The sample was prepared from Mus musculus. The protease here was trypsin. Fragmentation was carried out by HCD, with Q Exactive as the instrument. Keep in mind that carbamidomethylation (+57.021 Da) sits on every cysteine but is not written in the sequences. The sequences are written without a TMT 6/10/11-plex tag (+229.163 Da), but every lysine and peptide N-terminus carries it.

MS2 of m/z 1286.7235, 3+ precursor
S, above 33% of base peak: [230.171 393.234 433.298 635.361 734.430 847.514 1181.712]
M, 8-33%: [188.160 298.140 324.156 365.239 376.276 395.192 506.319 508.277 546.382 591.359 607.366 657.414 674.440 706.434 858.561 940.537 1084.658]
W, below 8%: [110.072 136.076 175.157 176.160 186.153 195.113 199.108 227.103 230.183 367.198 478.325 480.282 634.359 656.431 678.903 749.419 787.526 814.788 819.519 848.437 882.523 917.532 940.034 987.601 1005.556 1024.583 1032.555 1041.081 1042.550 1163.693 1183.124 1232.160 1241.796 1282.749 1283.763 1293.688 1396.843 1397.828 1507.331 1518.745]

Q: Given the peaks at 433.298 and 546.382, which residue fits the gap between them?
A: Delta = 113.084; match: leucine or isoleucine (L/I) (residue mass 113.084).

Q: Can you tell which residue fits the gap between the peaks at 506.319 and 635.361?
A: Gap 129.042: glutamate (E), residue mass 129.043.

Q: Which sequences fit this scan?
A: YLEVIPFSDIKDEAGNNVLTPPEAIQLGK
Confidence in the match: 0.99

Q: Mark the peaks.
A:
imm(Y) 136.076
int. PP 195.113
int. TP 199.108
int. PE 227.103
intact tag 230.171
int. PEA 298.140
int. PPE 324.156
a1 365.239
y1 376.276
b1 393.234
int. PPEA 395.192
y2 433.298
a2 478.325
b2 506.319
int. PPEAI 508.277
y3 546.382
y9^2 591.359
a3 607.366
b3 635.361
y4-H2O 656.431
y4-NH3 657.414
y4 674.440
a4 706.434
b4 734.430
y5 787.526
a5 819.519
b5 847.514
y6 858.561
b11^2 882.523
int. PFSDIK 917.532
b12^2 940.034
b12^2 13C 940.537
y7 987.601
y8 1084.658
y9-H2O 1163.693
y9 1181.712
b18^2 1232.160
y10 1282.749
y10 13C 1283.763
b9 1293.688

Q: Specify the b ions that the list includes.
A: b1, b2, b3, b4, b5, b9, b11, b12 and b18.

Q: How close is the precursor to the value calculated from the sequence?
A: The calculated value is m/z 1286.7218, and the resulting error is +1.3 ppm.

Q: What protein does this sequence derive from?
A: Microtubule-actin cross-linking factor 1, isoforms 1/2/3/4 (Macf1, Q9QXZ0), residues 2636 to 2664.

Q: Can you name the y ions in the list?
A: y1, y2, y3, y4, y5, y6, y7, y8, y9 and y10.